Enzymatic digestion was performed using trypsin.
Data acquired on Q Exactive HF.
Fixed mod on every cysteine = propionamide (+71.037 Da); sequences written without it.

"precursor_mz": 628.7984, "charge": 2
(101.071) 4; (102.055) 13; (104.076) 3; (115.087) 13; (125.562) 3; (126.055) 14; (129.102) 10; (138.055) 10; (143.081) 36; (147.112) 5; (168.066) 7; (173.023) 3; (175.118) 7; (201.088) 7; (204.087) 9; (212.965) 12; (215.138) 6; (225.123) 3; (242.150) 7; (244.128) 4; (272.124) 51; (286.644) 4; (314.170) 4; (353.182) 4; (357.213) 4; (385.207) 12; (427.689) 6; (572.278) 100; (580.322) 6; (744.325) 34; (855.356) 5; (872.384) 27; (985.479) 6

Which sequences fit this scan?
AAELQGDPGGGER, probability 99%

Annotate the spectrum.
572.28 is y6+, 272.12 is b3+, 143.08 is b2+, 744.33 is y8+, 872.38 is y9+, 115.09 is a2+, 102.06 is imm(E), 385.21 is b4+, 175.12 is y1+, 201.09 is internal-AE, 242.15 is internal-LQ, 985.48 is y10+, 427.69 is y9-H2O++, 855.36 is y9-NH3+, 357.21 is a4+, 286.64 is y6++, 244.13 is a3+, 314.17 is internal-AEL, 101.07 is imm(Q)

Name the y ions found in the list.
y1, y6, y8, y9 and y10.

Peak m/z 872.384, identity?
m/z 872.384 corresponds to y9+, i.e. the last 9 residues (QGDPGGGER), charge 1+.